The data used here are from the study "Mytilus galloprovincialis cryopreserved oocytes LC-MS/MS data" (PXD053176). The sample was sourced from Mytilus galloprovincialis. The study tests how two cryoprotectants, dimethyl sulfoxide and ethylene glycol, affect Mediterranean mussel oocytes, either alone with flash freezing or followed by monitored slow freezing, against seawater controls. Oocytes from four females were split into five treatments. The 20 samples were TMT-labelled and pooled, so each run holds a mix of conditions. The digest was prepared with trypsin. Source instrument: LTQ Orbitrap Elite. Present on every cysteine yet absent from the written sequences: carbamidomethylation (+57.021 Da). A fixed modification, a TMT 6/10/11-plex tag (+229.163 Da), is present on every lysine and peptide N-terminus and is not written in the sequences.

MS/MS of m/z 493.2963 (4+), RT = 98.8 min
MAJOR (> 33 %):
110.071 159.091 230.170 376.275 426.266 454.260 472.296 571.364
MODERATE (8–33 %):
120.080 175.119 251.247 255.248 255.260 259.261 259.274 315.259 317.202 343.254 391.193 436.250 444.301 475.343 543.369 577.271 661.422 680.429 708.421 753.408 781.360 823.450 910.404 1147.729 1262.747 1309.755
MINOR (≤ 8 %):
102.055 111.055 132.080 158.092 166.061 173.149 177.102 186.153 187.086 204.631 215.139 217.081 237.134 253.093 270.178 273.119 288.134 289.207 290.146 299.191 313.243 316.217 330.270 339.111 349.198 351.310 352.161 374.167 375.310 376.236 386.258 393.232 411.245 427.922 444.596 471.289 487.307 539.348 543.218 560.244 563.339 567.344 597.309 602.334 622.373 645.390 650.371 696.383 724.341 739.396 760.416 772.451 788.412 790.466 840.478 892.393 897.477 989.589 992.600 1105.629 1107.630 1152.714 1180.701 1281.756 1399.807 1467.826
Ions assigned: y1 at 376.275, y2 at 475.343, y3 at 661.422, y4 at 790.466, y5 at 1147.729, y6 at 1262.747, y7 at 1399.807, b1 at 343.254, b2 at 472.296, b3 at 571.364, b4 at 708.421, b5 at 823.450, b6 at 1180.701, b7 at 1309.755, y4-H2O at 772.451, a1 at 315.259, a2 at 444.301, a3 at 543.369, a4 at 680.429, a6 at 1152.714, a7 at 1281.756, int VHD at 352.161, int DKE at 602.334, int HDKE at 739.396, int DKEW at 788.412, E immonium at 102.055, H immonium at 110.071, W immonium at 159.091, cleaved tag at 230.170
Proposed sequence: LEVHDKEWVK [very strong, 99%]
Molecular formula: C83[13C]12H151N18[15N]3O23
Calculated mass: 1969.1605 Da
Precursor error: -2.2 ppm
Residues whose order the peaks leave open: none